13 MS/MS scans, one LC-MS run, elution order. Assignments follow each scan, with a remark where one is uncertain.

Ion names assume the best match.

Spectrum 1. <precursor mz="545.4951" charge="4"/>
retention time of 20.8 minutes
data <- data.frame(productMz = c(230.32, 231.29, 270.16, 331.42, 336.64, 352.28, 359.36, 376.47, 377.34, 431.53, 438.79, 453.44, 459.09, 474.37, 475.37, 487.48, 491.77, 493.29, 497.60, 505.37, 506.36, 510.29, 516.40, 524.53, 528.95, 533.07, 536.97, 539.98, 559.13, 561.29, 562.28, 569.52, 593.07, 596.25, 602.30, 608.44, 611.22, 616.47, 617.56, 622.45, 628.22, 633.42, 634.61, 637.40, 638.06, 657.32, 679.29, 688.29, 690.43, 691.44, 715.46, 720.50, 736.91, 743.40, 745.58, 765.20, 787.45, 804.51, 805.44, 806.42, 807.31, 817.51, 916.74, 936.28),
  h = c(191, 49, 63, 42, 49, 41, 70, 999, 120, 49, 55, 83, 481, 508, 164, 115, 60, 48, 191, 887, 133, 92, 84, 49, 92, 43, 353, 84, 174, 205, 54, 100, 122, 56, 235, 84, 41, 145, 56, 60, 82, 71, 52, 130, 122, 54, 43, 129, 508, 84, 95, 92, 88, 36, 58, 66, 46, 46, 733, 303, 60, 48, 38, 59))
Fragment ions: 376.47 y(1) +K[TMT6plex], 505.37 y(2) +E, 633.42 y(3) +Q, 720.50 y(4) +S, 637.40 y(9)++, 688.29 y(10)++ +T, 745.58 y(11)++ +D, 474.37 b(2) +[TMT6plex]-ED, 561.29 b(3) +S, 690.43 b(4) +E, 805.44 b(5) +D, 616.47 y(3)-NH3, 787.45 b(5)-H2O, 377.34 y(1) 13C, 475.37 b(2) 13C, 506.36 y(2) 13C, 562.28 b(3) 13C, 617.56 y(3)-NH3 13C, 691.44 b(4) 13C, 806.42 b(5) 13C
Top candidate: [TMT6plex]-EDSEDTGELSESQEK[TMT6plex] with a calcium ion in place of two protons (+37.947 Da) (unlocalised)
ID confidence: very likely, 90%
From protein: SH3 domain-binding glutamic acid-rich protein (Sh3bgr, Q9WUZ7) | Measured neutral mass: 2177.951 Da

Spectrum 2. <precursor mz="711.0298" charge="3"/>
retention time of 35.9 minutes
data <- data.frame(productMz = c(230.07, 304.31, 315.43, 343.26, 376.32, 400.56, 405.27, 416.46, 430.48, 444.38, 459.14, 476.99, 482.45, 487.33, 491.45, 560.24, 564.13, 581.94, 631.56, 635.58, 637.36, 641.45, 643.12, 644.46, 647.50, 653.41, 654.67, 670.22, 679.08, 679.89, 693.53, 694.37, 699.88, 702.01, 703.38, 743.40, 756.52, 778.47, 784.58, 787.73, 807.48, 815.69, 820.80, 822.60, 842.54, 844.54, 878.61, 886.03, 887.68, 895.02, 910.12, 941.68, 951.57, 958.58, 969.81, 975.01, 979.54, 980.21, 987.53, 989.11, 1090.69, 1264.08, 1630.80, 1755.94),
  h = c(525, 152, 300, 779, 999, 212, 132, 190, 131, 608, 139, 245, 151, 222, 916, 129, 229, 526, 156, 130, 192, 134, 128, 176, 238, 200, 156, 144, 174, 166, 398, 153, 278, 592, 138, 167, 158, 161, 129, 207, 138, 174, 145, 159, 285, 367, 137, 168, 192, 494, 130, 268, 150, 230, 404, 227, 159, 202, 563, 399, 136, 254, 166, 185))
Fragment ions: 376.32 y(1) +K[TMT6plex], 491.45 y(2) +D, 743.40 y(4) +TE[Cation:Na], 581.94 y(9)++, 844.54 y(14)++, 895.02 y(15)++ +T, 343.26 b(1) +[TMT6plex]-L, 444.38 b(2) +T, 969.81 b(7), 820.80 b(14)++, 1755.94 b(15) +D, 878.61 b(15)++, 637.36 y(10)-H2O++, 886.03 y(15)-H2O++, 822.60 b(6)-H2O, 951.57 b(7)-H2O, 315.43 a(1), 416.46 a(2), 941.68 a(7)
Top candidate: [TMT6plex]-LTPTTPESSSTGTEDK[TMT6plex] with a sodium ion in place of a proton (+21.982 Da) (unlocalised)
ID confidence: toss-up, 40%
Measured neutral mass: 2130.068 Da

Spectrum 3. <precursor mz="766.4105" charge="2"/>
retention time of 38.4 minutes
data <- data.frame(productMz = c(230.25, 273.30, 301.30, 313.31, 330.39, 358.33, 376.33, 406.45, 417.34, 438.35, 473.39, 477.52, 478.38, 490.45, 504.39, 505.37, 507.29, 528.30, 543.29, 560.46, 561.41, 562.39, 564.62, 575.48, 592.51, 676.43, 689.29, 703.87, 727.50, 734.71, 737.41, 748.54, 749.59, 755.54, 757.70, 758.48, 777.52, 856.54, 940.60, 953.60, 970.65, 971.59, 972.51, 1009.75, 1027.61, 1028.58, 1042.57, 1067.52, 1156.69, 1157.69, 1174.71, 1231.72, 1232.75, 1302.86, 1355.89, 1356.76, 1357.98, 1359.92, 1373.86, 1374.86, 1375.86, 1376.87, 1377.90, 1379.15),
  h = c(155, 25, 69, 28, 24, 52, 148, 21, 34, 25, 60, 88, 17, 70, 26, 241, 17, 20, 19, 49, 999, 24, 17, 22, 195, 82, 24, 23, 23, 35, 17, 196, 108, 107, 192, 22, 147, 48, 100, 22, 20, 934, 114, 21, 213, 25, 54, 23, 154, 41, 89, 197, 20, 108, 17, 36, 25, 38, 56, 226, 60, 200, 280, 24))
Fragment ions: 376.33 y(1) +K[TMT6plex], 490.45 y(2) +N, 561.41 y(3) +A, 676.43 y(4) +D, 777.52 y(5) +T, 940.60 y(6) +Y, 1027.61 y(7) +S, 1174.71 y(8) +F, 1231.72 y(9) +G, 301.30 b(1) +[TMT6plex]-A, 505.37 b(3) +GF, 592.51 b(4) +S, 755.54 b(5) +Y, 856.54 b(6) +T, 971.59 b(7) +D, 1042.57 b(8) +A, 1156.69 b(9) +N, 473.39 y(2)-NH3, 1009.75 y(7)-H2O, 737.41 b(5)-H2O, 953.60 b(7)-H2O, 273.30 a(1), 330.39 a(2), 477.52 a(3), 727.50 a(5), 757.70 p-H2O++, 562.39 y(3) 13C, 972.51 b(7) 13C, 1028.58 y(7) 13C, 1232.75 y(9) 13C
Top candidate: [TMT6plex]-AGFSYTDANK[TMT6plex]
ID confidence: near certain, 99%
Chemical formula: C63[13C]8H108N14[15N]2O21 | Calculated mass: 1530.8084 Da | From protein: Cytochrome c, somatic (Cycs, P62897) | Measured neutral mass: 1530.806 Da

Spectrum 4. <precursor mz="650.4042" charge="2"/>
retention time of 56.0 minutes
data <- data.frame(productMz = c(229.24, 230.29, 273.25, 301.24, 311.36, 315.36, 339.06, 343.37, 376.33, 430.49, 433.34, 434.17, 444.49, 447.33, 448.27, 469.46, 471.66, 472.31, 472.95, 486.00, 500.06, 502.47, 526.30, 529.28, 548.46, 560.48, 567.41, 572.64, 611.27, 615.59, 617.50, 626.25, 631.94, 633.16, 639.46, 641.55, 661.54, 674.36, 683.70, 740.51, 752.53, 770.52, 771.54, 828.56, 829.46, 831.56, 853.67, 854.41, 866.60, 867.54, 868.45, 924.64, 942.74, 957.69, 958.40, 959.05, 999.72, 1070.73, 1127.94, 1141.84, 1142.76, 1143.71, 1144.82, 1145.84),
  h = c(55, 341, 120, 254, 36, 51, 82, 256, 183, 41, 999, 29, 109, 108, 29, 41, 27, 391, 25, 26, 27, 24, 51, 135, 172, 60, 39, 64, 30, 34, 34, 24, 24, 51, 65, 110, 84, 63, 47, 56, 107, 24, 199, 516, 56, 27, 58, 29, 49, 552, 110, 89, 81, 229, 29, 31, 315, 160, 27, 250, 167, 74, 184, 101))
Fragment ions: 376.33 y(1) +K[TMT6plex], 447.33 y(2) +A, 560.48 y(3) +L, 617.50 y(4) +G, 771.54 y(6) +PG, 828.56 y(7) +G, 957.69 y(8) +E, 343.37 b(1) +[TMT6plex]-L, 472.31 b(2) +E, 529.28 b(3) +G, 740.51 b(6) +PGG, 853.67 b(7) +L, 924.64 b(8) +A, 315.36 a(1), 444.49 a(2), 641.55 p-H2O++, 448.27 y(2) 13C, 829.46 y(7) 13C
Top candidate: [TMT6plex]-LEGPGGLAK[TMT6plex]
ID confidence: near certain, 99%
Chemical formula: C53[13C]8H104N12[15N]2O16 | Calculated mass: 1298.7964 Da | Measured neutral mass: 1298.794 Da

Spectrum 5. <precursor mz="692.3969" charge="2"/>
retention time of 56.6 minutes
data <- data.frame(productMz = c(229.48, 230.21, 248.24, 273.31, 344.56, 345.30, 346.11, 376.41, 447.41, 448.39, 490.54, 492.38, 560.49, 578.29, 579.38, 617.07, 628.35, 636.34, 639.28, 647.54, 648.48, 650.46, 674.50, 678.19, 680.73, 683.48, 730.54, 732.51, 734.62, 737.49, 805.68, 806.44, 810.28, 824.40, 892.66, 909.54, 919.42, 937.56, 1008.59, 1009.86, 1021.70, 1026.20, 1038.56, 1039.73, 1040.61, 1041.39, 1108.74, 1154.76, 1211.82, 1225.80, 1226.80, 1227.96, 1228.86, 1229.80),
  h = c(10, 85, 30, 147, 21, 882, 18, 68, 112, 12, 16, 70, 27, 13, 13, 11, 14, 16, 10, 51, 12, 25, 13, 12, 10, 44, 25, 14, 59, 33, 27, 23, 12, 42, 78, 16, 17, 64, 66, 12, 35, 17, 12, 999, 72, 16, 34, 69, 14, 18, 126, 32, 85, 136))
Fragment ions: 376.41 y(1) +K[TMT6plex], 447.41 y(2) +A, 560.49 y(3) +I, 647.54 y(4) +S, 734.62 y(5) +S, 805.68 y(6) +A, 892.66 y(7) +S, 1039.73 y(8) +F, 345.30 b(1) +[TMT6plex]-N[Deamidated], 492.38 b(2) +F, 650.46 b(4) +SA, 737.49 b(5) +S, 824.40 b(6) +S, 937.56 b(7) +I, 1008.59 b(8) +A, 1021.70 y(8)-H2O, 683.48 p-H2O++, 448.39 y(2) 13C, 648.48 y(4) 13C, 1040.61 y(8) 13C
Top candidate: [TMT6plex]-N[Deamidated]FSASSIAK[TMT6plex]
ID confidence: near certain, 98%
Chemical formula: C56[13C]8H104N12[15N]2O19 | Calculated mass: 1382.7811 Da | From protein: Triadin (Trdn, E9Q9K5) | Measured neutral mass: 1382.779 Da

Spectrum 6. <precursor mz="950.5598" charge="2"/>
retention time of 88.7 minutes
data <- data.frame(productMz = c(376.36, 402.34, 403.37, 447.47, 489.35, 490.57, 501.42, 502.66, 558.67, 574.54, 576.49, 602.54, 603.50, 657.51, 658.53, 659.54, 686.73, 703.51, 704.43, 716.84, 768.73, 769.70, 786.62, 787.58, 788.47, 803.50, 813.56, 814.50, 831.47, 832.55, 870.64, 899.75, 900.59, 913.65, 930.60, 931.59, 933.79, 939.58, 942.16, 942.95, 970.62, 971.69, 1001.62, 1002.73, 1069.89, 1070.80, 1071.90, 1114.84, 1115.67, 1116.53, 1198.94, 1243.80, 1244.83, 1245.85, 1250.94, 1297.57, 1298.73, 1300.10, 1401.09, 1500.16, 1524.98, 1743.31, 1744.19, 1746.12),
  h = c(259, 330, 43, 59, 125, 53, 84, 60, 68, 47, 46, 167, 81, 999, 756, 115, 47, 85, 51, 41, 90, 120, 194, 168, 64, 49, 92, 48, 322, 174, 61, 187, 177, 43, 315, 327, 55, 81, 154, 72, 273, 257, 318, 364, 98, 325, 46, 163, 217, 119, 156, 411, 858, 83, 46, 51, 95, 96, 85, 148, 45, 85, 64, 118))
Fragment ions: 376.36 y(1) +K[TMT6plex], 489.35 y(2) +L, 657.51 y(4) +PA, 786.62 y(5) +Q[Deamidated], 899.75 y(6) +L, 970.62 y(7) +A, 1069.89 y(8) +V, 402.34 b(2) +[TMT6plex]-GD, 501.42 b(3) +V, 602.54 b(4) +T, 703.51 b(5) +T, 831.47 b(6) +Q, 930.60 b(7) +V, 1001.62 b(8) +A, 1114.84 b(9) +L, 1243.80 b(10) +Q[Deamidated], 1524.98 b(13) +PAL, 813.56 b(6)-H2O, 913.65 b(7)-NH3, 574.54 a(4), 803.50 a(6), 403.37 b(2) 13C, 603.50 b(4) 13C, 704.43 b(5) 13C, 832.55 b(6) 13C
Top candidate: [TMT6plex]-GDVTTQVALQ[Deamidated]PALK[TMT6plex]
ID confidence: near certain, 99%
Chemical formula: C79[13C]8H148N18[15N]2O26 | Calculated mass: 1899.1083 Da | From protein: Superoxide dismutase [Mn], mitochondrial (Sod2, P09671) | Measured neutral mass: 1899.105 Da

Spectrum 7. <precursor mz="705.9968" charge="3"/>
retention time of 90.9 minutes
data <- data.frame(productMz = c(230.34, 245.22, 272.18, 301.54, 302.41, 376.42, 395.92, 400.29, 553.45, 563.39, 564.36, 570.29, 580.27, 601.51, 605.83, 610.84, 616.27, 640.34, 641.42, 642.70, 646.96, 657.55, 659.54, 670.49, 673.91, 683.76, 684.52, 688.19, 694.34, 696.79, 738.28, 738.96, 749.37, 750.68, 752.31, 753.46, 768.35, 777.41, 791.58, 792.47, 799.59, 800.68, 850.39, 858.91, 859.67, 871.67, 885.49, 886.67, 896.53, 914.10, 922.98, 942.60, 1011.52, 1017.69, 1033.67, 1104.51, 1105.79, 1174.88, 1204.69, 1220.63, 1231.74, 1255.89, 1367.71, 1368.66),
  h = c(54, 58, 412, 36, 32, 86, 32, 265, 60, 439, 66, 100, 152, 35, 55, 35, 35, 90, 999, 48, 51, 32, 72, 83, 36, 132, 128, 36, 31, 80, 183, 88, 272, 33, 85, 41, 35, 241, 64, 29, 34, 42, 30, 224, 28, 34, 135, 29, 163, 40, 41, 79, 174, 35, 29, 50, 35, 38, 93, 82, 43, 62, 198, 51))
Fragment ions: 272.18 y(2) +PR, 400.29 y(3) +Q, 563.39 y(4) +Y, 749.37 y(5) +W, 896.53 y(6) +F, 1011.52 y(7) +D, 1231.74 y(9) +GY, 616.27 y(9)++, 738.28 y(11)++ +P[Oxidation]M, 570.29 b(4), 641.42 b(5) +A, 885.49 b(7) +P[Oxidation]M, 942.60 b(8) +G, 553.45 b(9)++ +Y, 1220.63 b(10) +D, 610.84 b(10)++, 1367.71 b(11) +F, 777.41 b(12)++ +W, 858.91 b(13)++ +Y, 922.98 b(14)++ +Q, 914.10 b(14)-H2O++, 564.36 y(4) 13C, 886.67 b(7) 13C, 1368.66 b(11) 13C
Top candidate: [TMT6plex]-PGDAAP[Oxidation]MGYDFWYQPR
ID confidence: toss-up, 55%
Other possibilities: [TMT6plex]-PGDAAPM[Oxidation]GYDFWYQPR - toss-up, 45%
From protein: Methanethiol oxidase (Selenbp1, P17563) | Measured neutral mass: 2114.969 Da

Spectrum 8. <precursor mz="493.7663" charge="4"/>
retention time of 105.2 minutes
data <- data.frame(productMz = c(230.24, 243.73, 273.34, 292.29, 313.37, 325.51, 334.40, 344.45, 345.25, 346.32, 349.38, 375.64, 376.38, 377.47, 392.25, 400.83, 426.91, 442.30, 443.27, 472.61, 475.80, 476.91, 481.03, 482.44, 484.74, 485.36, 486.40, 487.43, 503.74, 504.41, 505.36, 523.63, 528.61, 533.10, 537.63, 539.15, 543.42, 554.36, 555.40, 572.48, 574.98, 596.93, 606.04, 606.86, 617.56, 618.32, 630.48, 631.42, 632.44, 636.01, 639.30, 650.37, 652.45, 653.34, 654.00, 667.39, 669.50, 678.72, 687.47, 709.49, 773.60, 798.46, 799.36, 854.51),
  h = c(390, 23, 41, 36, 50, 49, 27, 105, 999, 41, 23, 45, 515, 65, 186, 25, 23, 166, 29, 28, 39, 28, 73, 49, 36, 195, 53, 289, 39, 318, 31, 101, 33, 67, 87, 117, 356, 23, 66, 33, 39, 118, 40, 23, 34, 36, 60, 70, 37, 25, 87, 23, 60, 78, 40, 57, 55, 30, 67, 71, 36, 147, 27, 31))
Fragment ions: 376.38 y(1) +K[TMT6plex], 504.41 y(2) +Q, 667.39 y(3) +Y, 709.49 y(10)++, 345.25 b(1) +[TMT6plex]-D, 442.30 b(2) +P, 555.40 b(3) +L, 669.50 b(4) +N, 596.93 b(9)++, 487.43 y(2)-NH3, 377.47 y(1) 13C, 443.27 b(2) 13C, 505.36 y(2) 13C
Top candidate: [TMT6plex]-DPLNETVVGLYQK[TMT6plex] with a calcium ion in place of two protons (+37.947 Da) (unlocalised)
ID confidence: very likely, 90%
Measured neutral mass: 1971.036 Da

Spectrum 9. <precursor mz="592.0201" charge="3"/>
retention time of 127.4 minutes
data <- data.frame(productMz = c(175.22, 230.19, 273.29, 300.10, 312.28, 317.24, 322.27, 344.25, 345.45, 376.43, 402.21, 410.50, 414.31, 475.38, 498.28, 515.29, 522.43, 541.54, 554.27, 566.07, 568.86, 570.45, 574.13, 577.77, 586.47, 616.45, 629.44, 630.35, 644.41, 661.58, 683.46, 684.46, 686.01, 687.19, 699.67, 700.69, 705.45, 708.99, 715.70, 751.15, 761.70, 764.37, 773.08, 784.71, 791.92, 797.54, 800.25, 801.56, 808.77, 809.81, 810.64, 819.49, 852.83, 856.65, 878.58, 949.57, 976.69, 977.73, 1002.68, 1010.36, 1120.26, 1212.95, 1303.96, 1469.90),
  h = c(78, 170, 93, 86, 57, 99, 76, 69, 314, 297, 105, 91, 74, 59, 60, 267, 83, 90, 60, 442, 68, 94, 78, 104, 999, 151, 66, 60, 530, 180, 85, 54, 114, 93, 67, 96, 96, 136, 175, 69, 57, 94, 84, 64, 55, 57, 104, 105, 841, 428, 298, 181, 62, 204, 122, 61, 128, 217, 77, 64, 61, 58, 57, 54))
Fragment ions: no ion series assigned
Top candidate: no peptide assigned
Measured neutral mass: 1773.038 Da

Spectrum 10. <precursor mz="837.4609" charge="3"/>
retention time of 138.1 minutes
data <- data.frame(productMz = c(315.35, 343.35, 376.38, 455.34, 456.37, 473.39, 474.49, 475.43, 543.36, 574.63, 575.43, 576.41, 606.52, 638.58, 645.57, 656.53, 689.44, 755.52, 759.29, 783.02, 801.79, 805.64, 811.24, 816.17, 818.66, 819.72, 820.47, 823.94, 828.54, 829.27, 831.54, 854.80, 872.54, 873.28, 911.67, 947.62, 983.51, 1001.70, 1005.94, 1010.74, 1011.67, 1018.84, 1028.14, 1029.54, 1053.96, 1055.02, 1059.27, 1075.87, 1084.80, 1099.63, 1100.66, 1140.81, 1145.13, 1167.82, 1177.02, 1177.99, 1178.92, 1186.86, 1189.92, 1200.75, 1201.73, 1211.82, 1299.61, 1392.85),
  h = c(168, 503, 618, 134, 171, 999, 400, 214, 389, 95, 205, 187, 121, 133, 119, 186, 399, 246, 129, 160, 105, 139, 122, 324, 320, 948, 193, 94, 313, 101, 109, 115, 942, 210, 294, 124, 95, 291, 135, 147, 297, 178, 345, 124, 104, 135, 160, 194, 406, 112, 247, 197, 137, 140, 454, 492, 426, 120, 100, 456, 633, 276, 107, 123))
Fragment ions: no ion series assigned
Top candidate: no confident match
Measured neutral mass: 2509.361 Da

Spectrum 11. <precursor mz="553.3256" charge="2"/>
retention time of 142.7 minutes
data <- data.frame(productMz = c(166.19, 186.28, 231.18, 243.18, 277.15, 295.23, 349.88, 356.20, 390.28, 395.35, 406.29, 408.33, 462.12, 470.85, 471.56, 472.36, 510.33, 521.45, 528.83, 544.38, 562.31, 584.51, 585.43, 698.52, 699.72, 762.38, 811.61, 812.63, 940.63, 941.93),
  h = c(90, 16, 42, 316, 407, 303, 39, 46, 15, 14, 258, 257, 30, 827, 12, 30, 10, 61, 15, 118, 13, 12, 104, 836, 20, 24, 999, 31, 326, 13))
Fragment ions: 166.19 y(1) +F, 295.23 y(2) +E, 408.33 y(3) +L, 521.45 y(4) +L, 762.38 y(6) +QL, 472.36 b(2) +[TMT6plex]-NQ, 585.43 b(3) +L, 698.52 b(4) +L, 811.61 b(5) +L, 940.63 b(6) +E, 390.28 y(3)-H2O, 544.38 p-H2O++, 812.63 b(5) 13C
Top candidate: [TMT6plex]-NQLLLEF
ID confidence: near certain, 99%
Chemical formula: C49[13C]4H85N10[15N]O14 | Calculated mass: 1104.6382 Da | Measured neutral mass: 1104.637 Da

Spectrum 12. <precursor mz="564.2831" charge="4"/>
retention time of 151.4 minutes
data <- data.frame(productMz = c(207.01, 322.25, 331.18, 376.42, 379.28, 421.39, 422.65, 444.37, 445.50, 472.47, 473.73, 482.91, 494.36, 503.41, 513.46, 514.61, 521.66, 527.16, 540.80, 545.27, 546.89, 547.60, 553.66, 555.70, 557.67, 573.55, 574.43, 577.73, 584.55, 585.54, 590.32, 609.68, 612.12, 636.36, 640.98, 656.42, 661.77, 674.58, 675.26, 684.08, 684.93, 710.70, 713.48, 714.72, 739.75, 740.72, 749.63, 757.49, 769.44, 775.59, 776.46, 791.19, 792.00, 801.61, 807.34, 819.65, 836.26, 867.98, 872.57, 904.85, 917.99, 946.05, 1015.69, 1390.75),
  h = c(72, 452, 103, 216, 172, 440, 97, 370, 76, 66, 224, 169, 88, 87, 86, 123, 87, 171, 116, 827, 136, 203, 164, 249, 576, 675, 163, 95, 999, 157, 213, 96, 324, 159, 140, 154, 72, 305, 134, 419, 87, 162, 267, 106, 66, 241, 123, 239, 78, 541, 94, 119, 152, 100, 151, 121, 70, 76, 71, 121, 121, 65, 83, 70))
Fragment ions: 322.25 y(2) +FR, 421.39 y(3) +V, 584.55 y(4) +Y, 713.48 y(5) +E, 555.70 y(9)++, 612.12 y(10)++ +L, 684.08 y(12)++ +SG, 740.72 y(13)++ +I, 791.19 y(14)++ +T, 331.18 b(1) +[TMT6plex]-T, 444.37 b(2) +L, 674.58 b(4) +ET, 775.59 b(5) +T, 836.26 b(14)++, 656.42 b(4)-H2O, 757.49 b(5)-H2O, 545.27 a(3), 573.55 b(3) or b(9)++, 445.50 b(2) 13C, 585.54 y(4) 13C, 776.46 b(5) 13C
Top candidate: [TMT6plex]-TLETTISGLTAGEEYVFR plus a calcium ion in place of two protons (+37.947 Da), site not determined
ID confidence: very likely, 90%
From protein: Titin (Ttn, A2ASS6) | Measured neutral mass: 2253.103 Da

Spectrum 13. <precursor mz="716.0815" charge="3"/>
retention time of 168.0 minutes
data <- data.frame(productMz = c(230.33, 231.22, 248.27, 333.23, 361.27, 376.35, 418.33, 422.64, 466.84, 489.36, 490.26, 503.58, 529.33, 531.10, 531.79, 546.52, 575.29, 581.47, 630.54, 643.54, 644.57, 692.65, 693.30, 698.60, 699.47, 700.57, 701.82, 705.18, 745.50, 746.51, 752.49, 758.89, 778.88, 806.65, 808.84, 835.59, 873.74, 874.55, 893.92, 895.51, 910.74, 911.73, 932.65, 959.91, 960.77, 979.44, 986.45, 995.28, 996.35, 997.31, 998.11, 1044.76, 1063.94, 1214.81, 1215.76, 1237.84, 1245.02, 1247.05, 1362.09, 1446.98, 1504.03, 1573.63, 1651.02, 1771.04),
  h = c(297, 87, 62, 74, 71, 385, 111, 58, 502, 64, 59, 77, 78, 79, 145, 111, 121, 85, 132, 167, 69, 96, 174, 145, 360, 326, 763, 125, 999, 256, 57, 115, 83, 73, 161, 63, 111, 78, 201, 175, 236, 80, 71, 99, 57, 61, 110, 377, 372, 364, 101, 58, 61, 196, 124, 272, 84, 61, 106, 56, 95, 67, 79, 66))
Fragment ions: no ion series assigned
Top candidate: unassigned
Measured neutral mass: 2145.223 Da

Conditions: Species sampled: Mus musculus. Recorded for this sample: strain: Diversity Outbred; material: heart; mixed in run: 10 mice of ages 6, 12 and 18 months, both sexes. Digestion: trypsin. MS/MS on Orbitrap Fusion, fragmentation by CID. MS2 resolution: low (0.5 m/z tolerance).